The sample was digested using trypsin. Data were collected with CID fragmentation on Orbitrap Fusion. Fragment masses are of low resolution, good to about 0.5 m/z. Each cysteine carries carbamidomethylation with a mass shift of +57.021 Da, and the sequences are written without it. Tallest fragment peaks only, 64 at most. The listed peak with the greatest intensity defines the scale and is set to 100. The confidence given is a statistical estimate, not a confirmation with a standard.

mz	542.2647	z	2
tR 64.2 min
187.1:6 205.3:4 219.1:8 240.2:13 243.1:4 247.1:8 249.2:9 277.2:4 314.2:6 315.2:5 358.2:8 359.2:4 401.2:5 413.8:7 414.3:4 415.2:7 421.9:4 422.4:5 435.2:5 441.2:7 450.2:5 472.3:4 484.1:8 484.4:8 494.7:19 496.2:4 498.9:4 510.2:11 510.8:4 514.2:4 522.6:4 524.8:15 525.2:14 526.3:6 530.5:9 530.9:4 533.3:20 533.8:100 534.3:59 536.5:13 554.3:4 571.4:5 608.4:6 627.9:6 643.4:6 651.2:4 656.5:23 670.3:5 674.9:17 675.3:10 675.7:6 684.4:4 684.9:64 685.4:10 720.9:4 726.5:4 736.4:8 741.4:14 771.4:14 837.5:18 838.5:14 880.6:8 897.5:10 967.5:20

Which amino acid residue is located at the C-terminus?
Lysine, K.

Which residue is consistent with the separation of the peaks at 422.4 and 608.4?
The difference is 186.0, which corresponds to tryptophan (W), residue mass 186.1.

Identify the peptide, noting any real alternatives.
M(ox)VTQWGFAK (probable)

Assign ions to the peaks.
ion	m/z
y4	422.4
y5	608.4
y6	736.4
y7	837.5
b2	247.1
a2	219.1
p-H2O 2+	533.3